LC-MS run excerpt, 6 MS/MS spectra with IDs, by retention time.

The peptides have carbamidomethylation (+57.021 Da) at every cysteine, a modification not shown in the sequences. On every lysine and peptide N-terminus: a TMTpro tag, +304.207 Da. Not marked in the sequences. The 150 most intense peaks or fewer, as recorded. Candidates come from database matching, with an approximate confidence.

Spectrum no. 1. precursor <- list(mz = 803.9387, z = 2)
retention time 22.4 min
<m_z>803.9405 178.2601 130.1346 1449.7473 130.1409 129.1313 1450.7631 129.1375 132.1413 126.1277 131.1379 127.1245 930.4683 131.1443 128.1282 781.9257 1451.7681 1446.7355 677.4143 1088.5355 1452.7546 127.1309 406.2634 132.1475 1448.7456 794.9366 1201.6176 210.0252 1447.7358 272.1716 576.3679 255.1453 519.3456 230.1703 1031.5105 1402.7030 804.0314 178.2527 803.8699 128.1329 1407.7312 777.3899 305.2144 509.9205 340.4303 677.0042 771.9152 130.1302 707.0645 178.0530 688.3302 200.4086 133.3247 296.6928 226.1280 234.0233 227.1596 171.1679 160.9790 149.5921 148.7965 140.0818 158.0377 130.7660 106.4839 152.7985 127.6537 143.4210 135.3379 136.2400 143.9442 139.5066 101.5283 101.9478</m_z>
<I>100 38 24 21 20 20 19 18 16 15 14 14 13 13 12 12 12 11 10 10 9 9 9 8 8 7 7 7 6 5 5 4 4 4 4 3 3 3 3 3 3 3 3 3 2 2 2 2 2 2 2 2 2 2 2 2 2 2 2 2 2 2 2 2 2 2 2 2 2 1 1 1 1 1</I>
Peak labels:
- y2 +PR, 272.1716
- y9, 930.4683
- y10 +T, 1031.5105
- y11 +G, 1088.5355
- y12 +L, 1201.6176
- b1 +T, 406.2634
- b2 +L, 519.3456
- b3 +G, 576.3679
- b4 +T, 677.4143
- y2-NH3, 255.1453
- prec-H2O 2+, 794.9366
- prec 2+, 803.9405
- intact tag, 305.2144
- reporter ion, 126.1277
- reporter ion, 127.1245
- reporter ion, 127.1309
- reporter ion, 128.1282
- reporter ion, 128.1329
- reporter ion, 129.1313
- reporter ion, 129.1375
- reporter ion, 130.1302
- reporter ion, 130.1346
- reporter ion, 130.1409
- reporter ion, 131.1379
- reporter ion, 131.1443
- reporter ion, 132.1413
- reporter ion, 132.1475
ID: TLGTPTQSGSTPR
Conf.: probable
Alternative assignments: nothing close
Precursor error: -1.1 ppm
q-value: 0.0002
Taxon: Mus musculus
Order not shown by the fragments: P5-T11, P12-R13

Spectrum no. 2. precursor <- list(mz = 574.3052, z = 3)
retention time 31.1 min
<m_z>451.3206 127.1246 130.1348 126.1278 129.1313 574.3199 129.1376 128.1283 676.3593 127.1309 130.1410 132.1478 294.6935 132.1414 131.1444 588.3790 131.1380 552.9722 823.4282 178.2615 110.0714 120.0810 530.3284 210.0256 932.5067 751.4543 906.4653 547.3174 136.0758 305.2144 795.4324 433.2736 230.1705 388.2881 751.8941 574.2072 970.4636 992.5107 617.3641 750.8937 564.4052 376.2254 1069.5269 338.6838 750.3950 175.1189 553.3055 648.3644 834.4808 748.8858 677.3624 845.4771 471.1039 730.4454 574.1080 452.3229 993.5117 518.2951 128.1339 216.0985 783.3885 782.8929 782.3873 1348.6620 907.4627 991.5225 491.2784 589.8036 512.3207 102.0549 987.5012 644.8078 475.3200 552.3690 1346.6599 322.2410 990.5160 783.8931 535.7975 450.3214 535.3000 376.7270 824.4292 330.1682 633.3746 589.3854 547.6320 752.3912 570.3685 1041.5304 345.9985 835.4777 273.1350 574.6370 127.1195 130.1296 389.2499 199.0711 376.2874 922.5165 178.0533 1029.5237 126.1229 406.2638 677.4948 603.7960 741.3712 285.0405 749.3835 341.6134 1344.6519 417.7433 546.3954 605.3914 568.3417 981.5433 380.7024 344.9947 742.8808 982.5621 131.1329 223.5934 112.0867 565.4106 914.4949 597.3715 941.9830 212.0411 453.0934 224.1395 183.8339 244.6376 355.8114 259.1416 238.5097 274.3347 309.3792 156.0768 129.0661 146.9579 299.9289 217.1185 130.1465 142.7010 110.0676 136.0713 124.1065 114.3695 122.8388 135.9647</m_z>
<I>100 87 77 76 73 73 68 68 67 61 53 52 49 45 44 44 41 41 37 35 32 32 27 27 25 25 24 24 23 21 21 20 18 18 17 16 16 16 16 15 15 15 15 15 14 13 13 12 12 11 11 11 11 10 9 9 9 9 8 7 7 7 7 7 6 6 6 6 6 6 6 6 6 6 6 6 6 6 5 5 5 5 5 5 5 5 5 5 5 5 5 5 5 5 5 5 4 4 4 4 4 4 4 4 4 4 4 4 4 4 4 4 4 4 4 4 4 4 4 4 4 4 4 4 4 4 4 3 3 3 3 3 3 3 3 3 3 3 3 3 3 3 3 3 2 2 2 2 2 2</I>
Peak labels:
- y1 +K, 451.3206
- y2 +H, 588.3790
- y2 2+, 294.6935
- y3 2+ +Y, 376.2254
- b1 +Q, 433.2736
- b2 +N, 547.3174
- b3 +E, 676.3593
- b4 +F, 823.4282
- b5 +M(ox), 970.4636
- y2-H2O, 570.3685
- y4-CH4SO, 834.4808
- y5-CH4SO, 981.5433
- b5-CH4SO, 906.4653
- b6-CH4SO, 1069.5269
- a3, 648.3644
- a4, 795.4324
- prec-CH4SO 3+, 552.9722
- E immonium, 102.0549
- H immonium, 110.0714
- F immonium, 120.0810
- Y immonium, 136.0758
- intact tag, 305.2144
- reporter ion, 126.1229
- reporter ion, 126.1278
- reporter ion, 127.1195
- reporter ion, 127.1246
- reporter ion, 127.1309
- reporter ion, 128.1283
- reporter ion, 128.1339
- reporter ion, 129.1313
- reporter ion, 129.1376
- reporter ion, 130.1296
- reporter ion, 130.1348
- reporter ion, 130.1410
- reporter ion, 130.1465
- reporter ion, 131.1329
- reporter ion, 131.1380
- reporter ion, 131.1444
- reporter ion, 132.1414
- reporter ion, 132.1478
- y3 2+ iso1, 376.7270
- y1 iso1, 452.3229
- prec-CH4SO 3+ iso1, 553.3055
- y2 iso1, 589.3854
- b3 iso1, 677.3624
- b4 iso1, 824.4292
- y4-CH4SO iso1, 835.4777
- b5-CH4SO iso1, 907.4627
ID: QNEFM(ox)YHK
Conf.: confident
Alternative assignments: nothing close
Precursor error: +2.2 ppm
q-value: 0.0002
Taxon: Mus musculus
Order not shown by the fragments: none

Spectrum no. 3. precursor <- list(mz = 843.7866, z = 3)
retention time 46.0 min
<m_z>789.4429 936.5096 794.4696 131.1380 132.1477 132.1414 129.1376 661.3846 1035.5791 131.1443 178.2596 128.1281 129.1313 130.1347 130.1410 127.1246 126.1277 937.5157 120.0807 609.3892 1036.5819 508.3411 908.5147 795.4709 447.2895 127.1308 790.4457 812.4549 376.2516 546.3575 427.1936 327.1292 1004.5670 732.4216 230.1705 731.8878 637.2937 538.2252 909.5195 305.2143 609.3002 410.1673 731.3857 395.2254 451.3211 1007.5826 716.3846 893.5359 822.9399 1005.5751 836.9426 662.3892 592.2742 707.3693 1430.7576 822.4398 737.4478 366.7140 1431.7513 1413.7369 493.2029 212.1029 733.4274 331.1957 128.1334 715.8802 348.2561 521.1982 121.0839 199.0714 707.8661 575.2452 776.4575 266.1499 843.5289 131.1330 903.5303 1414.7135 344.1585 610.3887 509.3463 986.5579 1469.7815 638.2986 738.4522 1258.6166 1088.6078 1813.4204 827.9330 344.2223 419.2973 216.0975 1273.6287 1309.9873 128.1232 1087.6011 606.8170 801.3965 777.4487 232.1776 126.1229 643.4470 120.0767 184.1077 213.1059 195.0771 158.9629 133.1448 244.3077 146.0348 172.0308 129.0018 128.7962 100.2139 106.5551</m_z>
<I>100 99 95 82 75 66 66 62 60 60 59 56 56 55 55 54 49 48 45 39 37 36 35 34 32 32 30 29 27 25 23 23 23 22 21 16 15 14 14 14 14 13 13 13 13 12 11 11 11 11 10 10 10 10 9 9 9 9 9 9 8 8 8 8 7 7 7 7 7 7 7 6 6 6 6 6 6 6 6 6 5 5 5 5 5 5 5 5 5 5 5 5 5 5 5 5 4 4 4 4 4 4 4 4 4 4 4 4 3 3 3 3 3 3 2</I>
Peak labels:
- y1 +K, 451.3211
- y2 +G, 508.3411
- y3 +T, 609.3892
- y4 +Q, 737.4478
- y5 +G, 794.4696
- y6 +V, 893.5359
- b1 +A, 376.2516
- b2 +A, 447.2895
- b3 +V, 546.3575
- b4 +D, 661.3846
- b5 +A, 732.4216
- b6 +G, 789.4429
- b7 +F, 936.5096
- b8 +V, 1035.5791
- y5-H2O, 776.4575
- y5-NH3, 777.4487
- y7-NH3, 1004.5670
- y11-CH4SO, 1430.7576
- a1, 348.2561
- a2, 419.2973
- a7, 908.5147
- a8, 1007.5826
- int. PN-CO, 184.1077
- int. PN, 212.1029
- int. PND, 327.1292
- int. GQTG, 344.1585
- F immonium, 120.0807
- intact tag, 305.2143
- reporter ion, 126.1229
- reporter ion, 126.1277
- reporter ion, 127.1246
- reporter ion, 127.1308
- reporter ion, 128.1232
- reporter ion, 128.1281
- reporter ion, 128.1334
- reporter ion, 129.1313
- reporter ion, 129.1376
- reporter ion, 130.1347
- reporter ion, 130.1410
- reporter ion, 131.1330
- reporter ion, 131.1380
- reporter ion, 131.1443
- reporter ion, 132.1414
- reporter ion, 132.1477
- reporter ion, 133.1448
- F immonium iso1, 121.0839
- y2 iso1, 509.3463
- y3 iso1, 610.3887
- b4 iso1, 662.3892
- b5 iso1, 733.4274
- y4 iso1, 738.4522
- b6 iso1, 790.4457
- y5 iso1, 795.4709
- a7 iso1, 909.5195
- b7 iso1, 937.5157
- y7-NH3 iso1, 1005.5751
- b8 iso1, 1036.5819
- y11-CH4SO iso1, 1431.7513
ID: AAVDAGFVPNDM(ox)QVGQTGK
Conf.: probable
Alternative assignments: nothing close
Precursor error: +7.5 ppm
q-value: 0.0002
Taxon: Mus musculus
Order not shown by the fragments: P9-Q13

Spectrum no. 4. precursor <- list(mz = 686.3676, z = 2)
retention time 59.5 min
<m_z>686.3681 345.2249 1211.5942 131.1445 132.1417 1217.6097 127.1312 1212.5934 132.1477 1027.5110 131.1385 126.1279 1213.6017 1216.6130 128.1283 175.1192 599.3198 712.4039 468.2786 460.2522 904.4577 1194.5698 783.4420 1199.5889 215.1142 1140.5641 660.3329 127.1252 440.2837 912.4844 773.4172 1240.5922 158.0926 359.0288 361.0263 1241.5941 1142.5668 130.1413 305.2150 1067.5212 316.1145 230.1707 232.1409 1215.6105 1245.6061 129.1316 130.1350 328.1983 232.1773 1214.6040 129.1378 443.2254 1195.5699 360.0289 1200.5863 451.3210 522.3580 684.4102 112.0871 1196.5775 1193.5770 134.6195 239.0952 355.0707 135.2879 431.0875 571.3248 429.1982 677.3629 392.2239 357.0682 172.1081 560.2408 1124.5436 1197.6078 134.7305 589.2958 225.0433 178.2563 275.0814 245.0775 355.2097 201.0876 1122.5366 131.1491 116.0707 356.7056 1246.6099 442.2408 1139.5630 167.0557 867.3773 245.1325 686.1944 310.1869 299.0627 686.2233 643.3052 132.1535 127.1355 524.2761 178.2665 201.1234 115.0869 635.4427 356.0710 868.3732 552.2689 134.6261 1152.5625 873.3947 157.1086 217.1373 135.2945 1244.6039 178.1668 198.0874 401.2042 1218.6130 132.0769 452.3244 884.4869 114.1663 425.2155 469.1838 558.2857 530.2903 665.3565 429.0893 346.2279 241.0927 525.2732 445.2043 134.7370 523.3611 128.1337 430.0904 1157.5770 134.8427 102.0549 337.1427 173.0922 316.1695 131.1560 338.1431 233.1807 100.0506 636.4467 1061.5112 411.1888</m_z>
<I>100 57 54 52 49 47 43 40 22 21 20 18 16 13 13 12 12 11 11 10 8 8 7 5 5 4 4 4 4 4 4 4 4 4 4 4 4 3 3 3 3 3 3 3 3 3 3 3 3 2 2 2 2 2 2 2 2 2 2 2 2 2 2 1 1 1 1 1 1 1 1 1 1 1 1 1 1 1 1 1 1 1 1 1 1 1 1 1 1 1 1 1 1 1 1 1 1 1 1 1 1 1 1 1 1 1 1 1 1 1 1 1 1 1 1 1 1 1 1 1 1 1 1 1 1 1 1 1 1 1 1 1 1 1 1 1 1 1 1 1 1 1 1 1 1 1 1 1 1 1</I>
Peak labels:
- y1 +R, 175.1192
- y2 +G, 232.1409
- y3 +L, 345.2249
- y4 +D, 460.2522
- y5 +E, 589.2958
- y6 +A, 660.3329
- y7 +I, 773.4172
- y8 +M, 904.4577
- b1 +Y, 468.2786
- b2 +M, 599.3198
- b3 +I, 712.4039
- b4 +A, 783.4420
- b5 +E, 912.4844
- b6 +D, 1027.5110
- b8 +LG, 1197.6078
- y1-H2O, 157.1086
- y1-NH3, 158.0926
- y2-NH3, 215.1142
- y3-NH3, 328.1983
- y4-H2O, 442.2408
- y4-NH3, 443.2254
- y6-NH3, 643.3052
- a1, 440.2837
- a2, 571.3248
- a3, 684.4102
- a5, 884.4869
- prec-H2O 2+, 677.3629
- prec 2+, 686.3681
- int. AE-CO, 173.0922
- int. AE, 201.0876
- int. MI-CO, 217.1373
- int. ED, 245.0775
- int. MI, 245.1325
- int. AED, 316.1145
- int. MIA, 316.1695
- int. IAED, 429.1982
- E immonium, 102.0549
- R-NH3 immonium, 112.0871
- intact tag, 305.2150
- reporter ion, 126.1279
- reporter ion, 127.1252
- reporter ion, 127.1312
- reporter ion, 127.1355
- reporter ion, 128.1283
- reporter ion, 128.1337
- reporter ion, 129.1316
- reporter ion, 129.1378
- reporter ion, 130.1350
- reporter ion, 130.1413
- reporter ion, 131.1385
- reporter ion, 131.1445
- reporter ion, 131.1491
- reporter ion, 132.1417
- reporter ion, 132.1477
- reporter ion, 132.1535
- y3 iso1, 346.2279
ID: YMIAEDLGR
Conf.: confident
Alternative assignments: nothing close
Precursor error: +1.3 ppm
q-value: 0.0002
Taxon: Mus musculus
Order not shown by the fragments: none

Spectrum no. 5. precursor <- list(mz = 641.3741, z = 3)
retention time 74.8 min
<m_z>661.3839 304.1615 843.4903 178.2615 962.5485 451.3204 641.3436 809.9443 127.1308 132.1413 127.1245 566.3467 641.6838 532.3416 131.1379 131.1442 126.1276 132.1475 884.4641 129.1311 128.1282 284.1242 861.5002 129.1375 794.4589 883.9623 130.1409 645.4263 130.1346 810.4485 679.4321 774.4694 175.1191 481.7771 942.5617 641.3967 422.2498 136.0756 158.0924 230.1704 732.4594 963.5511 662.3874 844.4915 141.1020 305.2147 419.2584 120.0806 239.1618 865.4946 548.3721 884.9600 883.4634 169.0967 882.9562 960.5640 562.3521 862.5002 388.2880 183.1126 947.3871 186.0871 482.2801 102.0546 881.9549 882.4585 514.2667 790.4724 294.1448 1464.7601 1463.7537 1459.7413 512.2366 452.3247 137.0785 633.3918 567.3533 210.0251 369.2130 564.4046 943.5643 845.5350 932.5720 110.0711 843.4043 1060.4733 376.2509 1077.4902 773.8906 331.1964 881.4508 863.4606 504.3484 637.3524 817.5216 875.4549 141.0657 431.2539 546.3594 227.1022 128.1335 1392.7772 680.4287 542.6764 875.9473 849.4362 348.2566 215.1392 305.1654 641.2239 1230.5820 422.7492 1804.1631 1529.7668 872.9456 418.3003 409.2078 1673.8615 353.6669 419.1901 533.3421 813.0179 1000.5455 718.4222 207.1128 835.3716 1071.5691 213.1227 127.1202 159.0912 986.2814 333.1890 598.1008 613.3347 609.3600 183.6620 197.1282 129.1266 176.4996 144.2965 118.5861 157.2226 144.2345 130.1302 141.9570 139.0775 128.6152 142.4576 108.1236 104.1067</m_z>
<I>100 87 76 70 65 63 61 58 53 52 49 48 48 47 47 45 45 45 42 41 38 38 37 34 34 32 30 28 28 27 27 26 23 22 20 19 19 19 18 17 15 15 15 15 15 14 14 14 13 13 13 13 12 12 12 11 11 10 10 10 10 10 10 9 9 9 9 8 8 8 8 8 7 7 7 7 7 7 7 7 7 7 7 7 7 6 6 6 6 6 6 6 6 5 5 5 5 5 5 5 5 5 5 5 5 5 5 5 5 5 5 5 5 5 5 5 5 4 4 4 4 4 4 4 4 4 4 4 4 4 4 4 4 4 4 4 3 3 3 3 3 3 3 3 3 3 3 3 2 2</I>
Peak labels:
- y1 +K, 451.3204
- y2 +D, 566.3467
- y3 +L, 679.4321
- y4 +D, 794.4589
- y5 +A, 865.4946
- y6 +P, 962.5485
- y6 2+, 481.7771
- b2 +GG, 419.2584
- b3 +L, 532.3416
- b4 +E, 661.3839
- b5 +I, 774.4694
- b6 +S, 861.5002
- b7 +V, 960.5640
- b6-H2O, 843.4903
- b7-H2O, 942.5617
- a3, 504.3484
- a4, 633.3918
- a7, 932.5720
- int. PAD, 284.1242
- int. PADLD, 512.2366
- E immonium, 102.0546
- intact tag, 305.2147
- reporter ion, 126.1276
- reporter ion, 127.1202
- reporter ion, 127.1245
- reporter ion, 127.1308
- reporter ion, 128.1282
- reporter ion, 128.1335
- reporter ion, 129.1266
- reporter ion, 129.1311
- reporter ion, 129.1375
- reporter ion, 130.1302
- reporter ion, 130.1346
- reporter ion, 130.1409
- reporter ion, 131.1379
- reporter ion, 131.1442
- reporter ion, 132.1413
- reporter ion, 132.1475
- y1 iso1, 452.3247
- y6 2+ iso1, 482.2801
- b3 iso1, 533.3421
- y2 iso1, 567.3533
- b4 iso1, 662.3874
- b6-H2O iso1, 844.4915
- b6 iso1, 862.5002
- b7-H2O iso1, 943.5643
- y6 iso1, 963.5511
ID: GGLEISVPADLDK
Conf.: confident
Alternative assignments: nothing close
Precursor error: -0.7 ppm
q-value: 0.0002
Taxon: Mus musculus
Order not shown by the fragments: G1-G2

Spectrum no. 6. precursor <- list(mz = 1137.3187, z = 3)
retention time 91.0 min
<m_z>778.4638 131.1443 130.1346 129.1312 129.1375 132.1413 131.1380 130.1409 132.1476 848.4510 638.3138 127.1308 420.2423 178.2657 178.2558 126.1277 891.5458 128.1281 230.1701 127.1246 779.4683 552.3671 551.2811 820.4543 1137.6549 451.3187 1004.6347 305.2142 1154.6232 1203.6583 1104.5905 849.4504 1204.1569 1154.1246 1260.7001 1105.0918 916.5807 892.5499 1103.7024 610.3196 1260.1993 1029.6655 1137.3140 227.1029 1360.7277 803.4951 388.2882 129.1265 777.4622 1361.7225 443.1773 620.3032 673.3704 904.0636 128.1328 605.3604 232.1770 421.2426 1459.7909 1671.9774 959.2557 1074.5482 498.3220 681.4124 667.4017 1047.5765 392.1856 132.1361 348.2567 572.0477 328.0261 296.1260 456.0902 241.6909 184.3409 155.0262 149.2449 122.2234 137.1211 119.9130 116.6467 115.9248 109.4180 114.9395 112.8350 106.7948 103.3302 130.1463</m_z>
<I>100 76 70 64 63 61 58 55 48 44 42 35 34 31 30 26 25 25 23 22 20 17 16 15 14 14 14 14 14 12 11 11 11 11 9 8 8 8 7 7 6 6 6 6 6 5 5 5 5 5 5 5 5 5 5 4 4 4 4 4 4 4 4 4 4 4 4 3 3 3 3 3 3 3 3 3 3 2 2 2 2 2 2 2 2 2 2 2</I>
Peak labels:
- y1 +K, 451.3187
- y2 +T, 552.3671
- y3 +E, 681.4124
- y4 +P, 778.4638
- y5 +L, 891.5458
- y6 +I, 1004.6347
- y7 +V, 1103.7024
- y11 2+, 904.0636
- b1 +D, 420.2423
- b2 +M, 551.2811
- b3 +S, 638.3138
- b5 +PL, 848.4510
- b7 +PE, 1074.5482
- b15 2+, 1104.5905
- b16 2+ +V, 1154.1246
- b17 2+ +V, 1203.6583
- b18 2+ +I, 1260.1993
- b3-H2O, 620.3032
- a3, 610.3196
- a5, 820.4543
- prec 3+, 1137.3140
- int. PE, 227.1029
- int. PESE, 443.1773
- int. GKD, 605.3604
- intact tag, 305.2142
- reporter ion, 126.1277
- reporter ion, 127.1246
- reporter ion, 127.1308
- reporter ion, 128.1281
- reporter ion, 128.1328
- reporter ion, 129.1265
- reporter ion, 129.1312
- reporter ion, 129.1375
- reporter ion, 130.1346
- reporter ion, 130.1409
- reporter ion, 130.1463
- reporter ion, 131.1380
- reporter ion, 131.1443
- reporter ion, 132.1361
- reporter ion, 132.1413
- reporter ion, 132.1476
- b1 iso1, 421.2426
- y4 iso1, 779.4683
- b5 iso1, 849.4504
- y5 iso1, 892.5499
- b15 2+ iso1, 1105.0918
- prec 3+ iso1, 1137.6549
- b16 2+ iso1, 1154.6232
- b17 2+ iso1, 1204.1569
- b18 2+ iso1, 1260.7001
ID: DMSPLPESEVTLGKDVVILPETK
Conf.: confident
Alternative assignments: nothing close
Precursor error: +2.8 ppm
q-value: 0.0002
Taxon: Mus musculus
Order not shown by the fragments: P4-L5, P6-E7, S8-L12, G13-D15

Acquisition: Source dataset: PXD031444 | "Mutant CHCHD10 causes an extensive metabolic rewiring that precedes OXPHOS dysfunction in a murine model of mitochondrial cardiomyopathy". The sample was obtained from Mus musculus. Sample details: material: heart. Peptides were produced with trypsin as the protease. How were the spectra acquired? On Orbitrap Fusion Lumos, using HCD.